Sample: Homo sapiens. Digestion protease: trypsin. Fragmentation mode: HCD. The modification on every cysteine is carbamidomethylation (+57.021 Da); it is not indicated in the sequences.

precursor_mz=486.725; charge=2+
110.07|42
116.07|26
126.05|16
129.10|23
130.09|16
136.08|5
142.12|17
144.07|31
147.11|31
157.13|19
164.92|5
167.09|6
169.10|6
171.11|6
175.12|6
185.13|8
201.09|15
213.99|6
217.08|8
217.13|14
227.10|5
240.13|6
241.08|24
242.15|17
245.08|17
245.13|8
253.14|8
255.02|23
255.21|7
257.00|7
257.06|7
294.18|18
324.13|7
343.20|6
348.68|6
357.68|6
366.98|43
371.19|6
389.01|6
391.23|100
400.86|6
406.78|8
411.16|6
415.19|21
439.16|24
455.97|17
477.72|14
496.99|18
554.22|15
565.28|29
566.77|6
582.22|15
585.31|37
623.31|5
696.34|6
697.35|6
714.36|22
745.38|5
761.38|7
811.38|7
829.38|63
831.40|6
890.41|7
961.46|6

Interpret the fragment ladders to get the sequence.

A neutral mass of 971.435 Da follows from the precursor at m/z 486.725 with charge 2+.

Beginning at water plus a proton (19.018), read the y ions from the C-terminus:
y1 147.11: +128.09 = K
y2 294.18: +147.07 = F
y3 391.23: +97.05 = P
y5 585.31: +194.08 = a gap consistent with G + H
y6 714.36: +129.05 = E
y7 829.38: +115.02 = D
What is left from the last y ion to MH+: 143.06 = T with the terminal +42.01

The b series is read from the N-terminus and starts from a proton (1.007):
b1 144.07: +143.06 = T with the terminal +42.01
b ion 582.22: +438.15 = an unassigned stretch
From the end of the b ladder to the whole peptide (MH+, less water): 372.21 = an unassigned stretch

Putting the steps together: (ac)-TDE[194.08]PFK. This is not a full sequence.

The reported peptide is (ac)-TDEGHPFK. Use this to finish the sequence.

194.08 Da is GH, whose residues add up to 194.080.
Its calculated mass is 971.435 Da, and the precursor gives 971.435.

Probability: 99%
Peaks accounted for: 110.07 [Imm-H] | 116.07 [a1] | 129.10 [y1-H2O] | 130.09 [y1-NH3] | 144.07 [b1] | 147.11 [y1] | 217.08 [int DE-CO] | 217.13 [int PF-CO] | 241.08 [b2-H2O] | 245.08 [int DE] | 245.13 [int PF] | 294.18 [y2] | 324.13 [int EGH] | 348.68 [y6-H2O 2+] | 357.68 [y6 2+] | 391.23 [y3] | 415.19 [y7 2+] | 439.16 [int DEGH] | 477.72 [p-H2O 2+] | 554.22 [a5] | 582.22 [b5] | 585.31 [y5] | 714.36 [y6] | 811.38 [y7-H2O] | 829.38 [y7]